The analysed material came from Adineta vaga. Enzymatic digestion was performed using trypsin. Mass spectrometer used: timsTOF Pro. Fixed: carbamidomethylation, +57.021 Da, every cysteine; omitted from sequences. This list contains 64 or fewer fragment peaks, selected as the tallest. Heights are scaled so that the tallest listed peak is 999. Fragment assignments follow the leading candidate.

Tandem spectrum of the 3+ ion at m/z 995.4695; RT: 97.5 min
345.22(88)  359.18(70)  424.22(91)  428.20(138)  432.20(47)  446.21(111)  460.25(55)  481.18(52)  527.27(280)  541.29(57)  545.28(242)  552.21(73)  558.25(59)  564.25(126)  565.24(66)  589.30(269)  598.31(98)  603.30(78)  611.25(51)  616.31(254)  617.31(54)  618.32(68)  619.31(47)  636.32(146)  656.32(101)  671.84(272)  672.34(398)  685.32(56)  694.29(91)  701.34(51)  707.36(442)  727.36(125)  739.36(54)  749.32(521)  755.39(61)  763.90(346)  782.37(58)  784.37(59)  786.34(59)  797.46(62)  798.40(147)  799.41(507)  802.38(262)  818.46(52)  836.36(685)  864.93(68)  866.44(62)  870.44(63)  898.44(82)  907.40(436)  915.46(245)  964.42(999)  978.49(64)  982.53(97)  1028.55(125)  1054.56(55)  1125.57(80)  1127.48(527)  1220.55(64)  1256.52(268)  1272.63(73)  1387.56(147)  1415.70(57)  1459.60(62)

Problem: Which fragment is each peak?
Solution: [(345.22, "y3"), (460.25, "y4"), (589.30, "y5"), (749.32, "y6"), (836.36, "y7"), (907.40, "y8"), (964.42, "y9"), (1127.48, "y10"), (564.25, "y10^2"), (1256.52, "y11"), (1387.56, "y12"), (694.29, "y12^2"), (786.34, "y14^2"), (1220.55, "y23^2"), (359.18, "b3"), (446.21, "b4"), (545.28, "b5"), (616.31, "b6"), (802.38, "b8"), (915.46, "b9"), (1028.55, "b10"), (428.20, "b4-H2O"), (527.27, "b5-H2O"), (598.31, "b6-H2O"), (784.37, "b8-H2O"), (898.44, "b9-NH3"), (1125.57, "b11-NH3"), (481.18, "int. MEYG")]

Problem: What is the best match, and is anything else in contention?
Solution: MINSVAGELINEAALAMEYGASCEDVAR, 99%

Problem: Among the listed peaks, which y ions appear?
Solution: y3, y4, y5, y6, y7, y8, y9, y10, y11, y12, y14 and y23.

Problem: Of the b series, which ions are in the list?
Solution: b3, b4, b5, b6, b8, b9 and b10.